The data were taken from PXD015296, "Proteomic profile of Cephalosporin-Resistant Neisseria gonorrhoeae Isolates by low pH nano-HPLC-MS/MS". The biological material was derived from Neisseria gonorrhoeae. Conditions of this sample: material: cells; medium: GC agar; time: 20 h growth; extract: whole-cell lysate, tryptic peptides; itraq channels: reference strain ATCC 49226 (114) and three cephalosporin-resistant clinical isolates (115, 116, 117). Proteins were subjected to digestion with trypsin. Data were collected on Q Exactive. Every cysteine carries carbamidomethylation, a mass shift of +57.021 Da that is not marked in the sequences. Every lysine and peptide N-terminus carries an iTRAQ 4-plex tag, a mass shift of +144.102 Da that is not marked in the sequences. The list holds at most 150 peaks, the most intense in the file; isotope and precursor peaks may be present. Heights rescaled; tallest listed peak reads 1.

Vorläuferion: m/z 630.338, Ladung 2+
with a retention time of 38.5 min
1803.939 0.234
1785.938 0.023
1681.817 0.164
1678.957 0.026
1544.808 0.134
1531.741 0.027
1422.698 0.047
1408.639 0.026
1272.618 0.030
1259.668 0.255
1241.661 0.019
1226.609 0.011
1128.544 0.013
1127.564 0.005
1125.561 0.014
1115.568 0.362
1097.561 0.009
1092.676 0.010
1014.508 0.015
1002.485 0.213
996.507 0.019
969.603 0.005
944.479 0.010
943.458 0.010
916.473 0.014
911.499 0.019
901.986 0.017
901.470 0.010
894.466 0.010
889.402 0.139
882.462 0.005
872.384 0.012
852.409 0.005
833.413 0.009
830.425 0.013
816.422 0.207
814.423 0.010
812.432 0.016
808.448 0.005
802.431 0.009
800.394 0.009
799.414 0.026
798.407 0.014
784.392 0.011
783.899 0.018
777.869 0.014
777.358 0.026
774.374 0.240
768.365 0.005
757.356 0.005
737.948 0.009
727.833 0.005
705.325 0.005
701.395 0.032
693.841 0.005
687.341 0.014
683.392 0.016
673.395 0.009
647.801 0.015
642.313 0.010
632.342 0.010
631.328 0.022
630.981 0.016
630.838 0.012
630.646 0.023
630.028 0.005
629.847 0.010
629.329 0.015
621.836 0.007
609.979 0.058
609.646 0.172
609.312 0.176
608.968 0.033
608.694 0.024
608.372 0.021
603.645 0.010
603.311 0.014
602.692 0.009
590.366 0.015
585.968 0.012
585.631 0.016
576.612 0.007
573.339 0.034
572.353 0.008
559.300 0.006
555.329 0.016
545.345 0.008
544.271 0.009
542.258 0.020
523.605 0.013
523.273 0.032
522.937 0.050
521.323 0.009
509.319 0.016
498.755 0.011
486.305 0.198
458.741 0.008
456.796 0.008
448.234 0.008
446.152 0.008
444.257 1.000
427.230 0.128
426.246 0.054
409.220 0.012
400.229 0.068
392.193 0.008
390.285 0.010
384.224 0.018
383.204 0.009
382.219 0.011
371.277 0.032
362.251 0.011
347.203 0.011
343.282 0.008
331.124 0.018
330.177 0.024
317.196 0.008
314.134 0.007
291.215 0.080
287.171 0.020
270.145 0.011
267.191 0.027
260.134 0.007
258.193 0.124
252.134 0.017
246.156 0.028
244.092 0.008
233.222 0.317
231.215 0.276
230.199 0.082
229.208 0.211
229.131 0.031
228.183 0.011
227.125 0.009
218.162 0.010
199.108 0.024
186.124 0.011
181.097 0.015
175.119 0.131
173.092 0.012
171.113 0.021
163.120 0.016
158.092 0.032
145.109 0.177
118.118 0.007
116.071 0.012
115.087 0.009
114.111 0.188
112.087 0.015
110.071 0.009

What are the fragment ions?
175.119 (y1); 246.156 (y2); 347.203 (y3); 444.257 (y4); 687.341 (y6); 774.374 (y7); 889.402 (y8); 1002.485 (y9); 258.193 (b1); 371.277 (b2); 486.305 (b3); 573.339 (b4); 701.395 (b5); 816.422 (b6); 158.092 (y1-NH3); 229.131 (y2-NH3); 330.177 (y3-NH3); 426.246 (y4-H2O); 427.230 (y4-NH3); 542.258 (y5-NH3); 555.329 (b4-H2O); 798.407 (b6-H2O); 996.507 (b8-H2O); 230.199 (a1); 343.282 (a2); 545.345 (a4); 1259.668 (precursor); 171.113 (int PT-CO); 173.092 (int TA); 181.097 (int PT-H2O); 199.108 (int PT); 244.092 (int QD); 252.134 (int PTA-H2O); 270.145 (int PTA); 314.134 (int DPT); 331.124 (int DSQ); 446.152 (int DSQD); 112.087 (Imm-R-NH3); 145.109 (cleaved tag); 114.111 (reporter)

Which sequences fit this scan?
* LLDSQDPTAR, 99%

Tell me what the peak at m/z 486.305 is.
m/z: 486.305 | Ion: b3 | Description: the first 3 residues (LLD), charge 1+